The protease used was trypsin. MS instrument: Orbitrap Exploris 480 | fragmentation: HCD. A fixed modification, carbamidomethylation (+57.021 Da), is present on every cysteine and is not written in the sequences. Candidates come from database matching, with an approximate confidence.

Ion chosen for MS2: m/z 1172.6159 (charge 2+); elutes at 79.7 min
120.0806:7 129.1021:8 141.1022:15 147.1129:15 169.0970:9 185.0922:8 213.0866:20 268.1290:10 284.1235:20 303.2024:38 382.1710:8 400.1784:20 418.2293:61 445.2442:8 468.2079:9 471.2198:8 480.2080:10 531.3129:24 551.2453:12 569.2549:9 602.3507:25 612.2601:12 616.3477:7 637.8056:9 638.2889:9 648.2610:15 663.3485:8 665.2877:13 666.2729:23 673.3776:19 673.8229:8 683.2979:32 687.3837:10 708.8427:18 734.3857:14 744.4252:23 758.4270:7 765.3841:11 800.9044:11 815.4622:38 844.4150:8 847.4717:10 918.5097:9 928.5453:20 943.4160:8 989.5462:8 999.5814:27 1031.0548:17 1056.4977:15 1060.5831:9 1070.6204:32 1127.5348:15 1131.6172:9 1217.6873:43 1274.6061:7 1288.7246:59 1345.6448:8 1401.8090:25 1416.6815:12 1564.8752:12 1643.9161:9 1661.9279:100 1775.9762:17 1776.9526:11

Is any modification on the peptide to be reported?
None.

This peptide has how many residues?
Length: 24 residues.

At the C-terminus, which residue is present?
Lysine, K.

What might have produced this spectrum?
- APDPSTNPYLAFAAIAAAALDGVK	98%

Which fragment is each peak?
imm. F	120.0806
y1-H2O	129.1021
a2	141.1022
y1	147.1129
b2	169.0970
internal PS	185.0922
internal PD	213.0866
b3	284.1235
y3	303.2024
y4	418.2293
internal PYLA	445.2442
b5	468.2079
y5	531.3129
b6-H2O	551.2453
b6	569.2549
y6	602.3507
internal PDPSTN	612.2601
internal PYLAFA	663.3485
b7-H2O	665.2877
b7-NH3	666.2729
b7	683.2979
y8	744.4252
y9	815.4622
y10	928.5453
b9	943.4160
y11	999.5814
y21++	1031.0548
b10	1056.4977
y12	1070.6204
b11	1127.5348
y13	1217.6873
b12	1274.6061
y14	1288.7246
b13	1345.6448
y15	1401.8090
b14	1416.6815
y16	1564.8752
y17-H2O	1643.9161
y17	1661.9279
y18	1775.9762

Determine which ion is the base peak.
m/z 1661.9279 represents y17, namely the last 17 residues (PYLAFAAIAAAALDGVK), charge 1+.

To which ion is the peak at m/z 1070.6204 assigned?
Ion y12 is the peak at m/z 1070.6204: the last 12 residues (AAIAAAALDGVK), charge 1+.

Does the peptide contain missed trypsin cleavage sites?
Missed sites: 0.